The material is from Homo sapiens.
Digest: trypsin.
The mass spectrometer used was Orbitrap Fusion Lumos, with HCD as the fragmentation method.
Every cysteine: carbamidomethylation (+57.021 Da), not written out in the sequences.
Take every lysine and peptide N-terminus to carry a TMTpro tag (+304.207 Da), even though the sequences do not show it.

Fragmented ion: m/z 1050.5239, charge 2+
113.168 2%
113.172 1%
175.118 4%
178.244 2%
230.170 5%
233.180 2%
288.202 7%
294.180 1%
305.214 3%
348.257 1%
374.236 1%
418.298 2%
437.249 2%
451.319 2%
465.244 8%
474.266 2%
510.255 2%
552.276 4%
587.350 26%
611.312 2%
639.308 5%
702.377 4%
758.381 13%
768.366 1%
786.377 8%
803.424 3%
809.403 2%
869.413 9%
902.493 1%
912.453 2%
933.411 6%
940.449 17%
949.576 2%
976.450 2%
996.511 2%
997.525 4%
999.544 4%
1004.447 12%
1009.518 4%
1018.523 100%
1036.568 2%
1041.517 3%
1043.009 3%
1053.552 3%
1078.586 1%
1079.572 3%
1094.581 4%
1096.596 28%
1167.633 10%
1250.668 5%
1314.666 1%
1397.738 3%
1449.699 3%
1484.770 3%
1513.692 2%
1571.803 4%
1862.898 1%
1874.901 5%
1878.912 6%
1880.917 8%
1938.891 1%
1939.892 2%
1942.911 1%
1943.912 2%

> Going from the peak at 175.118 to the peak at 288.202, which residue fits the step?
The gap equals 113.084 and corresponds to leucine or isoleucine (L/I), which has a residue mass of 113.084.

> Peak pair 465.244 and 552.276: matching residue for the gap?
Here the gap is 87.032, a match for serine (S) with its residue mass of 87.032.

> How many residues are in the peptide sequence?
Length: 16 residues.

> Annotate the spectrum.
175.12 y1+
288.20 y2+
474.27 y4+
587.35 y5+
702.38 y6+
803.42 y7+
902.49 y8+
999.54 y9+
1096.60 y10+
1167.63 y11+
1314.67 y12+
465.24 b1+
552.28 b2+
639.31 b3+
786.38 b4+
933.41 b5+
1004.45 b6+
1513.69 b11+
1078.59 y10-H2O+
1079.57 y10-NH3+
1250.67 y12-CH4SO+
1397.74 y13-CH4SO+
1484.77 y14-CH4SO+
1571.80 y15-CH4SO+
809.40 y15-H2O++
768.37 b4-H2O+
869.41 b5-CH4SO+
940.45 b6-CH4SO+
1449.70 b11-CH4SO+
437.25 a1+
611.31 a3+
758.38 a4+
976.45 a6+
1018.52 precursor-CH4SO++
1041.52 precursor-H2O++
294.18 internal PPV
510.26 internal PPVTD
305.21 intact tag

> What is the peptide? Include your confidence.
1. CSSFM[Oxidation]APPVTDLGELR (confidence 0.99)

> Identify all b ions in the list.
b1, b2, b3, b4, b5, b6 and b11.

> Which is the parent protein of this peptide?
Oxygen-dependent coproporphyrinogen-III oxidase, mitochondrial (CPOX, P36551), residues 127 to 142.

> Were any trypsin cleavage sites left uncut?
None.